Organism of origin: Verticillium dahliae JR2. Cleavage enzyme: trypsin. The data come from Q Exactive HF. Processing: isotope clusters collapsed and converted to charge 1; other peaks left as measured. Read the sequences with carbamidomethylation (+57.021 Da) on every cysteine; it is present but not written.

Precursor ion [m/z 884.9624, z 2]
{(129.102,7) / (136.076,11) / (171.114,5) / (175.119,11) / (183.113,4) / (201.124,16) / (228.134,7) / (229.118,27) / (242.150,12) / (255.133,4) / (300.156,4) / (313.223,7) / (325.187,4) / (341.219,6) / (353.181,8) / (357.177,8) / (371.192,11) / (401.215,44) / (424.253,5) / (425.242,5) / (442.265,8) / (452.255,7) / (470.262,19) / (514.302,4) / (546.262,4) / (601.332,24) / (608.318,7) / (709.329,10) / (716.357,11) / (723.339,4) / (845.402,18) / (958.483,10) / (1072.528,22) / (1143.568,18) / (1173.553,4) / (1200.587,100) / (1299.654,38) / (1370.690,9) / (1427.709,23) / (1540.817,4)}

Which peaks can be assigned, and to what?
1200.587 -> y11; 401.215 -> y3; 1299.654 -> y12; 229.118 -> b2; 601.332 -> y5; 1427.709 -> y14; 1072.528 -> y9; 470.262 -> b5; 845.402 -> y7; 1143.568 -> y10; 201.124 -> a2; 242.150 -> int. LGA; 371.192 -> int. ELGA; 716.357 -> y6; 175.119 -> y1; 958.483 -> y8; 1370.690 -> y13; 357.177 -> int. NIE; 442.265 -> a5; 452.255 -> b5-18; 228.134 -> int. NI; 341.219 -> int. LGAV; 171.114 -> int. LG; 514.302 -> y4; 300.156 -> int. ELG

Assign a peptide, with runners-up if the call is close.
VELGAVGANIEDSIPER
Match confidence: probable
Other contenders: none in contention